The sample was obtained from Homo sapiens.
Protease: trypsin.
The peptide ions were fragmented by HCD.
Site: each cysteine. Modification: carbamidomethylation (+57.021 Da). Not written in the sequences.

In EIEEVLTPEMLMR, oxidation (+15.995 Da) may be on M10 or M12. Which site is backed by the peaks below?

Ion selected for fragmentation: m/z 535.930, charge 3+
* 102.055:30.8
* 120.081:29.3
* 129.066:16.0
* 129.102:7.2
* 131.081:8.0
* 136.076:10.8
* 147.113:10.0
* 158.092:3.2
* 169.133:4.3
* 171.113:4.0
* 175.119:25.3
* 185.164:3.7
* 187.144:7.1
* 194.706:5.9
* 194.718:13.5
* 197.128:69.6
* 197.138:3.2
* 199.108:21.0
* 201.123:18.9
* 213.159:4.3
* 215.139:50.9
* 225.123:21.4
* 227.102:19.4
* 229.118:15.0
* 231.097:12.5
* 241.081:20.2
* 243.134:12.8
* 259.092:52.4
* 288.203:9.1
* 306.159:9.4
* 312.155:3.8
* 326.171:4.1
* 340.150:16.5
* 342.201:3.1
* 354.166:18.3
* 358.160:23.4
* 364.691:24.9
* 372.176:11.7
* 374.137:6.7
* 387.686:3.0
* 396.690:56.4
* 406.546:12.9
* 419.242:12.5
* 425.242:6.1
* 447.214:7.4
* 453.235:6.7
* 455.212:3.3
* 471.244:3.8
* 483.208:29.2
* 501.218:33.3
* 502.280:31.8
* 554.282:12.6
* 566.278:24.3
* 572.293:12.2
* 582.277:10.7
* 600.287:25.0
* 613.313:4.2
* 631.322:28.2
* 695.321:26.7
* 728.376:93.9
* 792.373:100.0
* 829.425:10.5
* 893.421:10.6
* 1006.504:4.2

Modified at M10: EIEEVLTPEM[+15.9949]LMR. On the basis of y2 at 306.159 and y3 at 419.242, the site that fits is M10, not M12.

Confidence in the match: 90%
What each peak is:
a1 102.055
y1-NH3 158.092
int TP-CO 171.113
y1 175.119
int VL-CO 185.164
int TP 199.108
int EV-CO 201.123
int VL 213.159
a2 215.139
b2-H2O 225.123
int PE 227.102
int EV 229.118
int EE-CO 231.097
int EE-H2O 241.081
b2 243.134
int EE 259.092
y2 306.159
int EEV-H2O 340.150
int EVL 342.201
b3-H2O 354.166
int EEV 358.160
y6-CH4SO^2 364.691
b3 372.176
int PEM[+15.9949] 374.137
y6-H2O^2 387.686
y6^2 396.690
y3 419.242
y7^2 447.214
int IEEV 471.244
b4-H2O 483.208
b4 501.218
y4-CH4SO 502.280
y4 566.278
a5 572.293
b5-H2O 582.277
b5 600.287
y5-CH4SO 631.322
y5 695.321
y6-CH4SO 728.376
y6 792.373
y7-CH4SO 829.425
y7 893.421
y8 1006.504